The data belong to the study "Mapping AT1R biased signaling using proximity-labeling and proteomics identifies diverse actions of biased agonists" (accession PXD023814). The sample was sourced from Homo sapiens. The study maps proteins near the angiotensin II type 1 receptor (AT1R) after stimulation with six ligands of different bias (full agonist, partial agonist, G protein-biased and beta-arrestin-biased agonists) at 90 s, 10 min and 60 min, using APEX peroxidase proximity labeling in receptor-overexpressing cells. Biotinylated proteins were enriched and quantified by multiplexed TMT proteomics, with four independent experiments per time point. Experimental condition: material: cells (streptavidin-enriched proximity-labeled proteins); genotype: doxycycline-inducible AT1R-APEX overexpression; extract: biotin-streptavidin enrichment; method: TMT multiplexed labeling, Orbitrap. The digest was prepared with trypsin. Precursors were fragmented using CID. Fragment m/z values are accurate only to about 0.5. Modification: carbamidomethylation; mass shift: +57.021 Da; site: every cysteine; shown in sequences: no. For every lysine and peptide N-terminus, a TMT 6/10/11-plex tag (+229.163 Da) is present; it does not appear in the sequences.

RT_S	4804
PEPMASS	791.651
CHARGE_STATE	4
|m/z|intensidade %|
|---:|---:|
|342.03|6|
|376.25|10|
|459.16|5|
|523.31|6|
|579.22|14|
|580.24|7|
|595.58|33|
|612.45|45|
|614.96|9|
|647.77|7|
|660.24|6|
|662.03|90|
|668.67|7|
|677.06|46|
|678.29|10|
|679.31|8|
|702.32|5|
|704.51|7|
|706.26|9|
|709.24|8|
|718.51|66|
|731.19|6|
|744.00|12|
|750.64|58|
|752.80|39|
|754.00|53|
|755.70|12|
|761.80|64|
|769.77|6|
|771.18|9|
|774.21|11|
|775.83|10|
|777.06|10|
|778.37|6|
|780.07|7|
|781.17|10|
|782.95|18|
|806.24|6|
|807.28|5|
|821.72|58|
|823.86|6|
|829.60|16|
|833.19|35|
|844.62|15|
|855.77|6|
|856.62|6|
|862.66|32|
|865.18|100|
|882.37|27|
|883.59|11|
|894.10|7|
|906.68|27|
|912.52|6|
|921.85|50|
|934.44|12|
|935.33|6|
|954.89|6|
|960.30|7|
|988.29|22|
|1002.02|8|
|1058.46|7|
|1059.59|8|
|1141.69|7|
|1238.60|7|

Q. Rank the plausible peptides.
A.
1. HGEEVTPEDVLSAAM(ox)YPDVFAHFK 0.99

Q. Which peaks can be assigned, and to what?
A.
376.25 y1
523.31 y2
595.58 y8++
612.45 b9++
614.96 y14+++
660.24 y3
662.03 b10++
677.06 y9++
718.51 b11++
750.64 y10++
761.80 b12++ or y18+++
781.17 b5
821.72 y12++
833.19 b14++
865.18 y13++
882.37 b6
906.68 b15++
912.52 y14-H2O++
921.85 y14++
988.29 b16++
1141.69 y18++

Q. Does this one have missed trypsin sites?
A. Count: 0.